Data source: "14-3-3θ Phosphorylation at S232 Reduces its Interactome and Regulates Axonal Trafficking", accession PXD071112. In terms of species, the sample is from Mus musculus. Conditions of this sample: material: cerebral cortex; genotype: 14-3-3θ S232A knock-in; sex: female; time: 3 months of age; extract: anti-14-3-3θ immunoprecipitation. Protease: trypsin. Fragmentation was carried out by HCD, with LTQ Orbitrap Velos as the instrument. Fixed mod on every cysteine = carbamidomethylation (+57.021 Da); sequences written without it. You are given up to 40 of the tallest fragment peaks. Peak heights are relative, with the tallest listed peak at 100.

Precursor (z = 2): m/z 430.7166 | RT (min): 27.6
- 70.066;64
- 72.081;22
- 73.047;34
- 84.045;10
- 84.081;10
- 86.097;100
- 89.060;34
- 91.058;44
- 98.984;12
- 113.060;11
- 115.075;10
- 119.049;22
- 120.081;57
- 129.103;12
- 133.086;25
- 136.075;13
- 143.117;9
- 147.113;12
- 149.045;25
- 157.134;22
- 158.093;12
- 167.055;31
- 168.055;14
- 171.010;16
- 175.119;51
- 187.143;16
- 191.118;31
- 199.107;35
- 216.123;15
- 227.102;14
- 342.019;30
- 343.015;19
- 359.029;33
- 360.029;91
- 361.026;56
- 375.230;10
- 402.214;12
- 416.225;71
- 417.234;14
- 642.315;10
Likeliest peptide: AFPEPGSR (probable, 90%)
PTMs: none | Elemental formula: C38H57N11O12 | Monoisotopic mass: 859.4188 Da | Bond coverage: 3 of 7 | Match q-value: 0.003 | From protein: Rho GTPase-activating protein 23 (Arhgap23, Q69ZH9) | Residues: 269-276 | Observed mass: 859.419 Da | Stretches of unproven order: A1-F2, P3-E4, P5-S7
Ion assignments:
y4	416.225
immonium P	70.066
immonium F	120.081
y1	175.119
a2	191.118
y1-NH3	158.093
y6	642.315
immonium E-H2O	84.045